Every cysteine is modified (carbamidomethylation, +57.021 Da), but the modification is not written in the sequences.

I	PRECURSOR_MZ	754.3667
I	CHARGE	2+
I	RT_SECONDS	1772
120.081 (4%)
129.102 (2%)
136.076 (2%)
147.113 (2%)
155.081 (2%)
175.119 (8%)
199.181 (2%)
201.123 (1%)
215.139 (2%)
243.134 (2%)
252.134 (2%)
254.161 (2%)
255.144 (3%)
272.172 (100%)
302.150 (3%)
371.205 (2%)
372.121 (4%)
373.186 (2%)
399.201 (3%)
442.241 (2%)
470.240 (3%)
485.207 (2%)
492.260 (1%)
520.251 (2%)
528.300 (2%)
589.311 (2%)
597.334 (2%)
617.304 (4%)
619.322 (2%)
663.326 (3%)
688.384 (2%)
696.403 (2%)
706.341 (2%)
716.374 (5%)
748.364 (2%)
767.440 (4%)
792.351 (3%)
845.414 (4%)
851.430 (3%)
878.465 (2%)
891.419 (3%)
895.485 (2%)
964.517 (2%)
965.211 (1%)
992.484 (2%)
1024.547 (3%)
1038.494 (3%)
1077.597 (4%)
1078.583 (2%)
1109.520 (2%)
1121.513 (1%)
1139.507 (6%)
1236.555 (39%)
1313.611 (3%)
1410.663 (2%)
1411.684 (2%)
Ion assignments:
- y1 +R, 175.119
- y2 +P, 272.172
- y6, 792.351
- y7 +V, 891.419
- y8 +F, 1038.494
- y9 +A, 1109.520
- y11 +GF, 1313.611
- y12 +P, 1410.663
- b3 +PPG, 252.134
- b4 +F, 399.201
- b5 +A, 470.240
- b6 +F, 617.304
- b7 +V, 716.374
- b8 +E, 845.414
- b9 +F, 992.484
- b10 +E, 1121.513
- b11 +D, 1236.555
- y2-H2O, 254.161
- y2-NH3, 255.144
- a4, 371.205
- a5, 442.241
- a6, 589.311
- a7, 688.384
- internal-PG, 155.081
- internal-PGF, 302.150
- internal-PGFA, 373.186
- internal-PGFAF, 520.251
- internal-PGFAFV, 619.322
- Imm-F, 120.081
Rank 1: PPGFAFVEFEDPR (firm, 99%)
Molecular formula: C72H98N16O20
Theoretical neutral mass: 1506.7143 Da
Precursor mass error: +3.0 ppm
Explained intensity: 78%

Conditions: The sample was taken from Homo sapiens. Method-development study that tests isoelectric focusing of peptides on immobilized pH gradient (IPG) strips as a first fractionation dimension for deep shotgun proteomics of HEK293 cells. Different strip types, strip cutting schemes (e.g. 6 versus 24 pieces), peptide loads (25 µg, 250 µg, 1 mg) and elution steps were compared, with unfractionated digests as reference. Conditions of this sample: run type: fraction series; strain: HEK293; material: cells; fraction: 06. Fragmentation was done with HCD.